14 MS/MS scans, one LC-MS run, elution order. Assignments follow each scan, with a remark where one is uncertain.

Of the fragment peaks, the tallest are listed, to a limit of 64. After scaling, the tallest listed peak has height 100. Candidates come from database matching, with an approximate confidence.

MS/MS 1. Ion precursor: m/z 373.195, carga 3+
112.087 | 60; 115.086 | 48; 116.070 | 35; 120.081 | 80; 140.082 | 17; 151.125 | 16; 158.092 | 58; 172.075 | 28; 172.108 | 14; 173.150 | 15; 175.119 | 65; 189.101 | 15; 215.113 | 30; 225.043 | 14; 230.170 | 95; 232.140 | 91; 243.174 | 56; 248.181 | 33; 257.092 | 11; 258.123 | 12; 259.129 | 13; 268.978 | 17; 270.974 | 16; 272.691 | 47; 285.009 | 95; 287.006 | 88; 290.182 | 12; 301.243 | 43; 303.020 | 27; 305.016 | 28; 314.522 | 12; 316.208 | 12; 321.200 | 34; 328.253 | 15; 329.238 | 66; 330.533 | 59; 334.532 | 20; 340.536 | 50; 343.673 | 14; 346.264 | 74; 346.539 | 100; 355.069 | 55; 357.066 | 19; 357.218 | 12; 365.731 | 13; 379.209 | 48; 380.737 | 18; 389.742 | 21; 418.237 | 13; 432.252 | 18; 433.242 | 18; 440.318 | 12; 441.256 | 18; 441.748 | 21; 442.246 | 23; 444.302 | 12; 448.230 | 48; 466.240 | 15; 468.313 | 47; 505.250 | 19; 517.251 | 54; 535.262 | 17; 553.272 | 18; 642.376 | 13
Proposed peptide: (+229.16)-VRS(+79.97)SFGR
Est. probability: 80%
Competing matches: (+229.16)-VRSS(+79.97)FGR (prob. 20%)
Organism: Homo sapiens
Fragment annotation, taking the likeliest candidate: y1 = 175.12 | y2 = 232.14 | y3 = 379.21 | y4 = 466.24 | b1 = 329.24 | b2++ = 243.17 | y1-NH3 = 158.09 | y2-NH3 = 215.11 | y4-H2O = 448.23 | y5-H3PO4 = 535.26 | b2-NH3 = 468.31 | b4-H3PO4++ = 321.20 | a1 = 301.24 | precursor-H3PO4+++ = 340.54 | immonium R-NH3 = 112.09 | immonium F = 120.08 | tag ion = 230.17

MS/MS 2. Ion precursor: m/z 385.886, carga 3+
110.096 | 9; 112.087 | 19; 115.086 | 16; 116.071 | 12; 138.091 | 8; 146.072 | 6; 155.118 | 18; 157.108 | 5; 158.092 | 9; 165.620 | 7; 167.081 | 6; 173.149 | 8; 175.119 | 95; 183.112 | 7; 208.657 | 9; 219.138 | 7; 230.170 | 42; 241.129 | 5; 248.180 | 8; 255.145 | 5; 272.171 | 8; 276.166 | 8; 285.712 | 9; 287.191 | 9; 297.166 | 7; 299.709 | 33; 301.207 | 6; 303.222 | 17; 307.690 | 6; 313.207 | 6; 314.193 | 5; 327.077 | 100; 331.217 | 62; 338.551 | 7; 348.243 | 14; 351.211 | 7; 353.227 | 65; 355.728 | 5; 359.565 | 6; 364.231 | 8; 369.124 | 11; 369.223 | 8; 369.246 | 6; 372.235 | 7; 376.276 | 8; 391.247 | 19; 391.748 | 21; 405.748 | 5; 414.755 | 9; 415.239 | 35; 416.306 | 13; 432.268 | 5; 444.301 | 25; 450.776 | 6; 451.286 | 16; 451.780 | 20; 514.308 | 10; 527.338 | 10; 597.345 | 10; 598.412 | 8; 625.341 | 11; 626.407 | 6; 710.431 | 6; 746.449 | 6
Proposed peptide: (+229.16)-TIT(+79.97)VTRR
Est. probability: 95%
Competing matches: -
Modified residues: a TMT 6/10/11-plex tag on the N-terminus and phosphorylation on T3
Calculated mass: 1154.6376 Da
Matched intensity: 46%
Bond coverage: 4 of 6
Organism: Homo sapiens
Fragment annotation: y1 = 175.12 | y3 = 432.27 | b1 = 331.22 | b2 = 444.30 | y1-H2O = 157.11 | y1-NH3 = 158.09 | y2-H2O = 313.21 | y2-NH3 = 314.19 | y3-NH3 = 415.24 | y4-NH3 = 514.31 | y5-H3PO4++ = 307.69 | y6-H3PO4++ = 364.23 | b3-H3PO4 = 527.34 | b4-H3PO4 = 626.41 | a1 = 303.22 | a2 = 416.31 | precursor-H3PO4+++ = 353.23 | immonium R-NH3 = 112.09 | tag ion = 230.17

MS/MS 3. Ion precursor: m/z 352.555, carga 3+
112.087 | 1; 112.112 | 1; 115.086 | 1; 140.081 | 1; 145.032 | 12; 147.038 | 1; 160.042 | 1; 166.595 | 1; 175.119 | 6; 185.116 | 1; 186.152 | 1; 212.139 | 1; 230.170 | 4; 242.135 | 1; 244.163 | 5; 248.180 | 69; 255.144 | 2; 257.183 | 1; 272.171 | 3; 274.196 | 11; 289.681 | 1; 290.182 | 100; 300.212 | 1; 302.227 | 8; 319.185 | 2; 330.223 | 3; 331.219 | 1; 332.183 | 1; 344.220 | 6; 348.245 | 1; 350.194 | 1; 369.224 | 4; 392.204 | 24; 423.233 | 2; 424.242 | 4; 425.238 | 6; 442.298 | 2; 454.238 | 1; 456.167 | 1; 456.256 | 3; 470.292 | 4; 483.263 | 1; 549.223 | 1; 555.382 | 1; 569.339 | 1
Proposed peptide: (+229.16)-TRLSPPR
Est. probability: 90%
Competing matches: -
Modified residues: a TMT 6/10/11-plex tag on the N-terminus
Calculated mass: 1054.6450 Da
Matched intensity: 14%
Bond coverage: 6 of 6
Organism: Homo sapiens
Fragment annotation: y1 = 175.12 | y2 = 272.17 | y3 = 369.22 | y3++ = 185.12 | y4 = 456.26 | y5 = 569.34 | b1 = 331.22 | b2++ = 244.16 | b4++ = 344.22 | y2-NH3 = 255.14 | b2-NH3 = 470.29 | immonium R-NH3 = 112.09 | tag ion = 230.17

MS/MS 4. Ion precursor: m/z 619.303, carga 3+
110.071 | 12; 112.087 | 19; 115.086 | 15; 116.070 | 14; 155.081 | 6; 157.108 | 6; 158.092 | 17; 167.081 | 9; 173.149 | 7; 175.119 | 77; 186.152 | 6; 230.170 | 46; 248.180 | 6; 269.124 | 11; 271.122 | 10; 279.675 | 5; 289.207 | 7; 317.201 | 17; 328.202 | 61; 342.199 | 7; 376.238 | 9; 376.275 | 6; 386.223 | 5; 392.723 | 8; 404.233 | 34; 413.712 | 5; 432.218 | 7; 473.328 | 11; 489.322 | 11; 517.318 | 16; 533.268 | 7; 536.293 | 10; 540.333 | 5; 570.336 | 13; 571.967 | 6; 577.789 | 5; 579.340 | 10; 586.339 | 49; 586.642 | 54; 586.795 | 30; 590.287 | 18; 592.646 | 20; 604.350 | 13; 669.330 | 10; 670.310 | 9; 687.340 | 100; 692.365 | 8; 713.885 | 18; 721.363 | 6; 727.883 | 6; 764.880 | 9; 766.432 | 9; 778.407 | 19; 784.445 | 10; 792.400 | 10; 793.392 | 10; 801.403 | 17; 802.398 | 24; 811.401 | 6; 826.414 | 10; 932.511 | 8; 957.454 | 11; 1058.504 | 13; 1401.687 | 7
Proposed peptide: (+229.16)-SSLS(+79.97)PTMRPGTGAER
Est. probability: 90%
Competing matches: (+229.16)-SSLSPT(+79.97)MRPGTGAER (prob. 5%)
Modified residues: a TMT 6/10/11-plex tag on the N-terminus and phosphorylation on S4
Calculated mass: 1854.8862 Da
Matched intensity: 63%
Bond coverage: 9 of 14
Fragment annotation, taking the likeliest candidate: y1 = 175.12 | y4 = 432.22 | y5 = 533.27 | y6 = 590.29 | y7 = 687.34 | y11++ = 586.80 | b1 = 317.20 | b2 = 404.23 | b3 = 517.32 | y1-H2O = 157.11 | y1-NH3 = 158.09 | y7-H2O = 669.33 | y7-NH3 = 670.31 | y8-NH3 = 826.41 | y8-NH3++ = 413.71 | y9-NH3 = 957.45 | y10-NH3 = 1058.50 | y11-H2O++ = 577.79 | y14-H3PO4++ = 721.36 | b2-H2O = 386.22 | b4-H3PO4 = 586.34 | b6-H3PO4 = 784.45 | b8-H3PO4++ = 536.29 | b12-H3PO4++ = 692.37 | b13-H3PO4++ = 727.88 | b14-H3PO4++ = 792.40 | a1 = 289.21 | a2 = 376.24 | a3 = 489.32 | precursor-H3PO4+++ = 586.64 | int PG = 155.08 | immonium R-NH3 = 112.09 | tag ion = 230.17

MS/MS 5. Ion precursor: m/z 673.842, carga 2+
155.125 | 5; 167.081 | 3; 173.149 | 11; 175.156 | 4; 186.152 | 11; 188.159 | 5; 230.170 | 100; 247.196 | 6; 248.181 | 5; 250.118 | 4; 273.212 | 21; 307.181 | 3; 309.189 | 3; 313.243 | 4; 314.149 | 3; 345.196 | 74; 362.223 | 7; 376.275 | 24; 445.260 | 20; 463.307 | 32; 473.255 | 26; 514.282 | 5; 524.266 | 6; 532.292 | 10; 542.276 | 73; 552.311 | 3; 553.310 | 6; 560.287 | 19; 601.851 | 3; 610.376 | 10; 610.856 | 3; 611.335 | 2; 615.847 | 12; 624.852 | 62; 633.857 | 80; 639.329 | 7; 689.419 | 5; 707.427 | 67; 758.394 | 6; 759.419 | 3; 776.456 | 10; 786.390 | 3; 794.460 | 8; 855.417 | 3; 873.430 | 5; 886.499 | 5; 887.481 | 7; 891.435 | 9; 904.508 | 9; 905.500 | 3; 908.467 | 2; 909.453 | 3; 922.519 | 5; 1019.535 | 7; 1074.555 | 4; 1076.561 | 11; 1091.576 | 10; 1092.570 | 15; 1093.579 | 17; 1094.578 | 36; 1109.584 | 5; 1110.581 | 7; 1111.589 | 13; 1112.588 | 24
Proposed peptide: (+229.16)-DQS(+79.97)PFSK(+229.16)
Est. probability: 99%
Competing matches: -
Modified residues: a TMT 6/10/11-plex tag on the N-terminus, phosphorylation on S3 and a TMT 6/10/11-plex tag on K7
Calculated mass: 1345.6685 Da
Matched intensity: 54%
Bond coverage: 6 of 6
Organism: Homo sapiens
Fragment annotation: y1 = 376.28 | y2 = 463.31 | y3 = 610.38 | y4 = 707.43 | b1 = 345.20 | b2 = 473.26 | y4-H2O = 689.42 | y5-H3PO4 = 776.46 | y6-H3PO4 = 904.51 | b3-H3PO4 = 542.28 | b4-H3PO4 = 639.33 | b5-H3PO4 = 786.39 | b6-H3PO4 = 873.43 | a2 = 445.26 | precursor-H3PO4++ = 624.85 | tag ion = 230.17

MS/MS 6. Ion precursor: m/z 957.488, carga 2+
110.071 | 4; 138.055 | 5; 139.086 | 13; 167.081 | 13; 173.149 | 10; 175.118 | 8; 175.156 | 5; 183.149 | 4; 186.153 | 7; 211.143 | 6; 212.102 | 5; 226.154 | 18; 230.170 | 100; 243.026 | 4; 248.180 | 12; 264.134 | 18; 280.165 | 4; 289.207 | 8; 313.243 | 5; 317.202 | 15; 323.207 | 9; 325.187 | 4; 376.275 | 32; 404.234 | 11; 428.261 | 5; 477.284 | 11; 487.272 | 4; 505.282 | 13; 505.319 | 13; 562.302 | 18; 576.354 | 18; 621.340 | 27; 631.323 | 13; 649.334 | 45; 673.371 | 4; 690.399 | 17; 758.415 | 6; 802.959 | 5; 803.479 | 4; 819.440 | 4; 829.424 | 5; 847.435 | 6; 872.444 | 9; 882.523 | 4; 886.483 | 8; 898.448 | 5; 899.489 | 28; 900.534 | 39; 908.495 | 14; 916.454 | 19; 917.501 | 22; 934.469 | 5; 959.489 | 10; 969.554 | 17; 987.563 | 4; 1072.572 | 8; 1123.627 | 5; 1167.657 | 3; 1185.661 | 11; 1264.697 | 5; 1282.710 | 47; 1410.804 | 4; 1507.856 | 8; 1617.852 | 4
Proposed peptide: (+229.16)-SSTGSPTS(+79.97)PLNAEK(+229.16)
Est. probability: 95%
Competing matches: -
Modified residues: a TMT 6/10/11-plex tag on the N-terminus, phosphorylation on S8 and a TMT 6/10/11-plex tag on K14
Calculated mass: 1912.9549 Da
Matched intensity: 59%
Bond coverage: 12 of 13
Organism: Homo sapiens
Fragment annotation: y1 = 376.28 | y2 = 505.32 | y3 = 576.35 | y4 = 690.40 | y5 = 803.48 | y6 = 900.53 | b1 = 317.20 | b2 = 404.23 | b3 = 505.28 | b4 = 562.30 | b5 = 649.33 | b7 = 847.44 | y4-NH3 = 673.37 | y6-H2O = 882.52 | y7-H3PO4 = 969.55 | y9-H3PO4 = 1167.66 | b3-H2O = 487.27 | b5-H2O = 631.32 | b7-H2O = 829.42 | b8-H3PO4 = 916.45 | a1 = 289.21 | a3 = 477.28 | a5 = 621.34 | a7 = 819.44 | precursor-H3PO4++ = 908.50 | int PL-CO = 183.15 | int PL = 211.14 | int PLN = 325.19 | tag ion = 230.17

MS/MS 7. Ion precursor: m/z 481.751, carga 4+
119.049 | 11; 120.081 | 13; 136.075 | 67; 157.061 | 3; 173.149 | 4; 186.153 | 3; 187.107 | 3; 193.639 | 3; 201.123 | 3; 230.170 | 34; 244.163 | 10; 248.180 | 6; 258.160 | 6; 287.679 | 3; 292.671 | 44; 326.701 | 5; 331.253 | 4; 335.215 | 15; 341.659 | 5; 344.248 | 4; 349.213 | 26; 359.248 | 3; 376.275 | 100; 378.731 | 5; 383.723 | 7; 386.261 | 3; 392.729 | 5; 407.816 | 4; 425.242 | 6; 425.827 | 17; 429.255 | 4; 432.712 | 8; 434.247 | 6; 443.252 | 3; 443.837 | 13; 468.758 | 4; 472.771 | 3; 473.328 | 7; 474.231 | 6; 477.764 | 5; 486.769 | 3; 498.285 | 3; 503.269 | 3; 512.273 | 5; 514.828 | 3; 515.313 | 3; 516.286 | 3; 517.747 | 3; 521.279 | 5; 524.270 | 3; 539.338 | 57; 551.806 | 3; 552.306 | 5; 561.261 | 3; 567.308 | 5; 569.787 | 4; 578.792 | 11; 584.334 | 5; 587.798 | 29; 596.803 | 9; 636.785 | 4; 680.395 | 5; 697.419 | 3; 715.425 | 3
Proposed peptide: (+229.16)-RES(+79.97)LSTSSDLYK(+229.16)
Est. probability: 99%
Competing matches: -
Modified residues: a TMT 6/10/11-plex tag on the N-terminus, phosphorylation on S3 and a TMT 6/10/11-plex tag on K12
Calculated mass: 1922.9756 Da
Matched intensity: 63%
Bond coverage: 6 of 11
Organism: Homo sapiens
Fragment annotation: y1 = 376.28 | y2 = 539.34 | b1++ = 193.64 | b2 = 515.31 | b2++ = 258.16 | b3++ = 341.66 | b9++ = 636.79 | y1-NH3 = 359.25 | b2-NH3 = 498.29 | b3-H3PO4 = 584.33 | b3-H3PO4++ = 292.67 | b4-H3PO4 = 697.42 | b4-H3PO4++ = 349.21 | b5-H3PO4++ = 392.73 | b5-H2O++ = 432.71 | b6-H3PO4++ = 443.25 | b7-H3PO4++ = 486.77 | b9-H3PO4++ = 587.80 | int LS = 201.12 | immonium Y = 136.08 | tag ion = 230.17

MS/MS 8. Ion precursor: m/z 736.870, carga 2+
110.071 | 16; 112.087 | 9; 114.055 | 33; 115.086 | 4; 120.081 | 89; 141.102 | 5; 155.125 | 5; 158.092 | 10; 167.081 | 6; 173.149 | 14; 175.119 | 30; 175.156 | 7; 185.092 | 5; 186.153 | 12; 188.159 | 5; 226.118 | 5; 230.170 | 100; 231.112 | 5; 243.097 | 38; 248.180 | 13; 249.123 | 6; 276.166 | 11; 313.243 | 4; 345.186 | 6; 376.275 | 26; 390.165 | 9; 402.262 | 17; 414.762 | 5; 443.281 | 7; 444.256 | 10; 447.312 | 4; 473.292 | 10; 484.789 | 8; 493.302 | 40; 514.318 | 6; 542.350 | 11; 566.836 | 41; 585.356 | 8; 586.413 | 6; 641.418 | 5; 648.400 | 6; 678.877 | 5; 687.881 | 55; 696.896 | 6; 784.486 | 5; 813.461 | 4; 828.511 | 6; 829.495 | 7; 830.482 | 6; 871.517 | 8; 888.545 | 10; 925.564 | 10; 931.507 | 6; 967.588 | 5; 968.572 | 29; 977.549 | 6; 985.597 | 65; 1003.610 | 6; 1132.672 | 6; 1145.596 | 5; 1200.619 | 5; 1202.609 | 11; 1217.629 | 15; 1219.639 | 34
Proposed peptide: (+42.01)-AEFPSK(+229.16)VS(+79.97)TR
Est. probability: 90%
Competing matches: (+42.01)-AEFPSK(+229.16)VST(+79.97)R (prob. 5%)
Modified residues: acetylation on the N-terminus, a TMT 6/10/11-plex tag on K6 and phosphorylation on S8
Calculated mass: 1471.7275 Da
Matched intensity: 61%
Bond coverage: 6 of 9
Organism: Homo sapiens
Fragment annotation, taking the likeliest candidate: y1 = 175.12 | y2 = 276.17 | b1 = 114.06 | b2 = 243.10 | b3 = 390.17 | b6 = 931.51 | y1-NH3 = 158.09 | y3-H3PO4 = 345.19 | y4-H3PO4 = 444.26 | y6-H3PO4 = 888.55 | y7-H3PO4 = 985.60 | y7-H3PO4++ = 493.30 | y8-H3PO4 = 1132.67 | y8-H3PO4++ = 566.84 | precursor-H3PO4++ = 687.88 | int PS-H2O = 167.08 | int PS = 185.09 | int PSK(+229.16) = 542.35 | int PSK(+229.16)V = 641.42 | immonium R-NH3 = 112.09 | immonium F = 120.08 | tag ion = 230.17

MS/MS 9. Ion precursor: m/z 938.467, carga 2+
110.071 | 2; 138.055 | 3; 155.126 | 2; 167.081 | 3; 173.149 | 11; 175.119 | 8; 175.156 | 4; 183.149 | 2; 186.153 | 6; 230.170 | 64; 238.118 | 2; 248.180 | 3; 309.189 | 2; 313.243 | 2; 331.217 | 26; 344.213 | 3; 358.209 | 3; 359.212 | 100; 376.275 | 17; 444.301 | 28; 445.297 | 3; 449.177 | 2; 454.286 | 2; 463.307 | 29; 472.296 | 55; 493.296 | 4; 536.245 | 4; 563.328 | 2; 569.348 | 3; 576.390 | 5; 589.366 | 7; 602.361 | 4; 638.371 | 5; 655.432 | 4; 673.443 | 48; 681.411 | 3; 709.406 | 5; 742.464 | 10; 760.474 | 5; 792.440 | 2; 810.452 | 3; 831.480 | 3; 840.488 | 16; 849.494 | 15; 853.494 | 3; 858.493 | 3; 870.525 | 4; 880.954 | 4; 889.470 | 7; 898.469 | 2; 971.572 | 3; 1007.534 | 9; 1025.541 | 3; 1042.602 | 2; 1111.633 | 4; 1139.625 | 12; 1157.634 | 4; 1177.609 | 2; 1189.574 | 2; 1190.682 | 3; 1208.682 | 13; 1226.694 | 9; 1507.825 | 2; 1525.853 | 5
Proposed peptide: (+229.16)-EIPS(+79.97)ATQS(+79.97)PISK(+229.16)
Est. probability: 95%
Competing matches: -
Modified residues: a TMT 6/10/11-plex tag on the N-terminus, phosphorylation on S4, phosphorylation on S8 and a TMT 6/10/11-plex tag on K12
Calculated mass: 1874.9198 Da
Matched intensity: 68%
Bond coverage: 7 of 11
Organism: Homo sapiens
Fragment annotation: y1 = 376.28 | y2 = 463.31 | y3 = 576.39 | y4 = 673.44 | b1 = 359.21 | b2 = 472.30 | b3 = 569.35 | y2-H2O = 445.30 | y4-H2O = 655.43 | y5-H3PO4 = 742.46 | y6-H3PO4 = 870.53 | y7-H3PO4 = 971.57 | y8-H3PO4 = 1042.60 | b2-H2O = 454.29 | b4-H3PO4 = 638.37 | b5-H3PO4 = 709.41 | b6-H3PO4 = 810.45 | a1 = 331.22 | a2 = 444.30 | precursor-H3PO4++ = 889.47 | int IPS(+79.97)A = 449.18 | tag ion = 230.17

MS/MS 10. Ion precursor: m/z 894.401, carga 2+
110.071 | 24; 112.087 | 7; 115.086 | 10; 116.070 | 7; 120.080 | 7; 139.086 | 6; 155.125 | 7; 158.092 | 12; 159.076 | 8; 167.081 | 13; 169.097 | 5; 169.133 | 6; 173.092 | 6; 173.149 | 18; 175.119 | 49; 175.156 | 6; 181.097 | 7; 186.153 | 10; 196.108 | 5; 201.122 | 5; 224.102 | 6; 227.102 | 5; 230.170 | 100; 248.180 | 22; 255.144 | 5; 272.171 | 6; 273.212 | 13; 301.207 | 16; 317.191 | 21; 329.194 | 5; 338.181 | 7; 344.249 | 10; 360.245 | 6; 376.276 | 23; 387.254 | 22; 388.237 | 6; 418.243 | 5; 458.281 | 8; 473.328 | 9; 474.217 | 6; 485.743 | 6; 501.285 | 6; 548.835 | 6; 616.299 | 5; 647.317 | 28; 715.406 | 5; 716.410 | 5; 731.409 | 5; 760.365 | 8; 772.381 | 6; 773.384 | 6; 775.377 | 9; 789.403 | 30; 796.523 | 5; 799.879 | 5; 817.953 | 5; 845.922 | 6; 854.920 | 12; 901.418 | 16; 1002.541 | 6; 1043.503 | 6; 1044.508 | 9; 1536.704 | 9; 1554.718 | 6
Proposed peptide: (+229.16)-ASSGDQGS(+79.97)PPC(+57.02)FLR
Est. probability: 90%
Competing matches: -
Modified residues: a TMT 6/10/11-plex tag on the N-terminus, phosphorylation on S8 and carbamidomethylation on C11
Calculated mass: 1786.7912 Da
Matched intensity: 43%
Bond coverage: 6 of 13
Organism: Homo sapiens
Fragment annotation: y1 = 175.12 | y6 = 789.40 | b1 = 301.21 | b2 = 388.24 | b5 = 647.32 | b6 = 775.38 | y1-NH3 = 158.09 | y3-NH3 = 418.24 | y6-NH3 = 772.38 | y9-H3PO4 = 1043.50 | b8-H3PO4 = 901.42 | a1 = 273.21 | a2 = 360.25 | immonium R-NH3 = 112.09 | immonium F = 120.08 | tag ion = 230.17

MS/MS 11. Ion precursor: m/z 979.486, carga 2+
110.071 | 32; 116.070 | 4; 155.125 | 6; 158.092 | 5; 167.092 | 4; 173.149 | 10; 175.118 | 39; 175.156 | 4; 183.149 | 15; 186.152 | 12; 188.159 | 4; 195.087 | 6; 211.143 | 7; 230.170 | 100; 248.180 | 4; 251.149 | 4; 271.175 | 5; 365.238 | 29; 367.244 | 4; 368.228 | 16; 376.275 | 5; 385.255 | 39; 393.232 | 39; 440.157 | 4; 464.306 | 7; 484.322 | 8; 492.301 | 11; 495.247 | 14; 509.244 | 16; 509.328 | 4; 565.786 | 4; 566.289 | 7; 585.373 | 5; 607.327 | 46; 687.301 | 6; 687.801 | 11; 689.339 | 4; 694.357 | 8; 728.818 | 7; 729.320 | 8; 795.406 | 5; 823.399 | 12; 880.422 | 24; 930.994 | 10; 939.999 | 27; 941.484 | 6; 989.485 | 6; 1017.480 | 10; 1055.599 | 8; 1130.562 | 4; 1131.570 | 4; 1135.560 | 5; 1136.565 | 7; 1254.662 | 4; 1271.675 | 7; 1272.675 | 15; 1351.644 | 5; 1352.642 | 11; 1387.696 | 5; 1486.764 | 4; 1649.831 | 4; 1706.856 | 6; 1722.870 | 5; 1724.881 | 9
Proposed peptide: (+229.16)-YVDSEGHLY(+79.97)TVPIR
Est. probability: 99%
Competing matches: -
Modified residues: a TMT 6/10/11-plex tag on the N-terminus and phosphorylation on Y9
Calculated mass: 1956.9549 Da
Matched intensity: 73%
Bond coverage: 12 of 13
Organism: Homo sapiens
Fragment annotation: y1 = 175.12 | y3 = 385.26 | y4 = 484.32 | y5 = 585.37 | y7 = 941.48 | y9 = 1135.56 | y11 = 1351.64 | b1 = 393.23 | b2 = 492.30 | b3 = 607.33 | b4 = 694.36 | b5 = 823.40 | b6 = 880.42 | b7 = 1017.48 | b7++ = 509.24 | b8 = 1130.56 | b8++ = 565.79 | b9++ = 687.30 | y1-NH3 = 158.09 | y2-NH3 = 271.18 | y3-H2O = 367.24 | y3-NH3 = 368.23 | b10-H2O++ = 728.82 | a1 = 365.24 | a2 = 464.31 | a5 = 795.41 | a7 = 989.49 | int GH-CO = 167.09 | int PI-CO = 183.15 | int GH = 195.09 | int PI = 211.14 | int HL = 251.15 | immonium H = 110.07 | tag ion = 230.17 | b10-H2O++ 13C = 729.32 | b8 13C = 1131.57 | y9 13C = 1136.57

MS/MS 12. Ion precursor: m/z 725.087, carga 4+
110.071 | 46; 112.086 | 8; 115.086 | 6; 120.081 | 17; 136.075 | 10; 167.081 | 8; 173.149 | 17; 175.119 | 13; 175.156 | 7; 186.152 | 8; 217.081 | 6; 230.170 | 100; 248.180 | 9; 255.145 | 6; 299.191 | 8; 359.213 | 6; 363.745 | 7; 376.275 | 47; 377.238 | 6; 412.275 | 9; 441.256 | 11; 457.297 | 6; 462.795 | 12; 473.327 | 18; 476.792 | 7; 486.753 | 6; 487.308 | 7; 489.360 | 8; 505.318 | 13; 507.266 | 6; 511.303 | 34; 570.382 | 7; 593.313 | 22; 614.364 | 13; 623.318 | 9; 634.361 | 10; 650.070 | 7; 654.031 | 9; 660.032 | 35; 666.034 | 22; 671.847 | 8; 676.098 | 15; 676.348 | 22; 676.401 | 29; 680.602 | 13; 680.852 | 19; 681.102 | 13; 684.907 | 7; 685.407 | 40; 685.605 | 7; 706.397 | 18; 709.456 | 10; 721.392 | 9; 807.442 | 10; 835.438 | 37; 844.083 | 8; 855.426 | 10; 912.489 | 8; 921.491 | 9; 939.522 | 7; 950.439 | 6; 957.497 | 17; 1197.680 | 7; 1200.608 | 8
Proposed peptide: (+229.16)-FSELEHLDRLS(+79.97)GRS(+79.97)C(+57.02)SEEK(+229.16)
Est. probability: 90%
Competing matches: (+229.16)-FSELEHLDRLS(+79.97)GRSC(+57.02)S(+79.97)EEK(+229.16) (prob. 5%)
Modified residues: a TMT 6/10/11-plex tag on the N-terminus, phosphorylation on S11, phosphorylation on S14, carbamidomethylation on C15 and a TMT 6/10/11-plex tag on K19
Calculated mass: 2896.3233 Da
Matched intensity: 39%
Bond coverage: 10 of 18
Organism: Homo sapiens
Fragment annotation, taking the likeliest candidate: y1 = 376.28 | y2 = 505.32 | y3 = 634.36 | y4 = 721.39 | b1 = 377.24 | b3 = 593.31 | b4 = 706.40 | b5 = 835.44 | b6++ = 486.75 | b8 = 1200.61 | y2-H2O = 487.31 | y6-H3PO4 = 950.44 | a5 = 807.44 | immonium H = 110.07 | immonium R-NH3 = 112.09 | immonium F = 120.08 | tag ion = 230.17

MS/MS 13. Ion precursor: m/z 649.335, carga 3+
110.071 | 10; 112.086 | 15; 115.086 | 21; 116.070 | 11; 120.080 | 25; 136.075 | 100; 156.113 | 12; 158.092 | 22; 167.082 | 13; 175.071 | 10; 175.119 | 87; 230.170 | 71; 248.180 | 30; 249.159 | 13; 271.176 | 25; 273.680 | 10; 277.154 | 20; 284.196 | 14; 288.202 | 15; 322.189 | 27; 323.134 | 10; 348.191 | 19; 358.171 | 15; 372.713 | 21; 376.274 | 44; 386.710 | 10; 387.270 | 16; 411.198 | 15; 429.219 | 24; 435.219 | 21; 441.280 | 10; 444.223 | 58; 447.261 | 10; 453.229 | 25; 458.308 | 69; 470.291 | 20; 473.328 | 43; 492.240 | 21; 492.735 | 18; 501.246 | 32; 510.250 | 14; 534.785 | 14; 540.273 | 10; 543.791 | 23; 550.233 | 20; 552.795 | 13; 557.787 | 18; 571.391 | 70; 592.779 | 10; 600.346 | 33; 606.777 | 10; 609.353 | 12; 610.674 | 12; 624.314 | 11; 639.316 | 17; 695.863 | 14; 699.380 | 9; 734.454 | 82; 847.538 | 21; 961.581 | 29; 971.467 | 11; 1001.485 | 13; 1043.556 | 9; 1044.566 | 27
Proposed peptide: (+229.16)-RTSS(+79.97)EDNLYLAVLR
Est. probability: 65%
Competing matches: (+229.16)-RTS(+79.97)SEDNLYLAVLR (prob. 25%); (+229.16)-RT(+79.97)SSEDNLYLAVLR (prob. 5%)
Organism: Homo sapiens
Fragment annotation, taking the likeliest candidate: y1 = 175.12 | y2 = 288.20 | y3 = 387.27 | y4 = 458.31 | y5 = 571.39 | y6 = 734.45 | y7 = 847.54 | y8 = 961.58 | b7++ = 550.23 | b8++ = 606.78 | y1-NH3 = 158.09 | y2-NH3 = 271.18 | y4-NH3 = 441.28 | b2-NH3 = 470.29 | b4-H3PO4++ = 322.19 | b5-H3PO4++ = 386.71 | b6-H3PO4++ = 444.22 | b7-H3PO4 = 1001.49 | b7-H3PO4++ = 501.25 | b8-H3PO4++ = 557.79 | b9-H3PO4++ = 639.32 | b10-H3PO4++ = 695.86 | int LY-CO = 249.16 | int LY = 277.15 | int LAV = 284.20 | int YLA = 348.19 | int YLAV = 447.26 | immonium R-NH3 = 112.09 | immonium Y = 136.08 | tag ion = 230.17

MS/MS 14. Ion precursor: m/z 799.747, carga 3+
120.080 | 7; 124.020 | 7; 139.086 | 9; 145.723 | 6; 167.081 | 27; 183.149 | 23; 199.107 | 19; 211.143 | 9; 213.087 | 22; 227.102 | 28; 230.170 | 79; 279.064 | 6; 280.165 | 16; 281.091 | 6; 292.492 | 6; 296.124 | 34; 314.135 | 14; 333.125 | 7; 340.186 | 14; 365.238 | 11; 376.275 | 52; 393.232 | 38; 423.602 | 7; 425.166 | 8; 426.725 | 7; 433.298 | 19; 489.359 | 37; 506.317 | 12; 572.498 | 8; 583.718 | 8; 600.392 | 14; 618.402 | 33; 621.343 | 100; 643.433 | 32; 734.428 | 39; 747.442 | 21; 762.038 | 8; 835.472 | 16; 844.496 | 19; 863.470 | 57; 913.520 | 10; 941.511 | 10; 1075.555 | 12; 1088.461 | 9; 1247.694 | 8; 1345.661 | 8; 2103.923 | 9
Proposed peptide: (+229.16)-YIDLEPDTPLS(+79.97)PEELK(+229.16)
Est. probability: 65%
Competing matches: (+229.16)-YIDLEPDT(+79.97)PLSPEELK(+229.16) (prob. 35%)
Organism: Homo sapiens
Fragment annotation, taking the likeliest candidate: y1 = 376.28 | y2 = 489.36 | y3 = 618.40 | y4 = 747.44 | y5 = 844.50 | b1 = 393.23 | b2 = 506.32 | b3 = 621.34 | b4 = 734.43 | b5 = 863.47 | b7 = 1075.56 | y3-H2O = 600.39 | y6-H3PO4 = 913.52 | a1 = 365.24 | a5 = 835.47 | int PL-CO = 183.15 | int TP = 199.11 | int PL = 211.14 | int PD = 213.09 | int EP = 227.10 | int LS(+79.97) = 281.09 | int PDT-H2O = 296.12 | int PDT = 314.14 | int LEP = 340.19 | tag ion = 230.17

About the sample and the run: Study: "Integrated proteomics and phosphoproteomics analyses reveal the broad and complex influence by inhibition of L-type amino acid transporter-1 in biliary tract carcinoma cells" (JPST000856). Sampled organism(s): Homo sapiens. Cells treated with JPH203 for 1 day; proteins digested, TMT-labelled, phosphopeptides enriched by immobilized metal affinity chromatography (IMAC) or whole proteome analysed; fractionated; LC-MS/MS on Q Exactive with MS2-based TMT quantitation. Experimental condition: strain: HuCCT1; material: biliary tract cancer cells; extract: IMAC phosphopeptide enrichment. The protease used was trypsin. Which instrument? Q Exactive.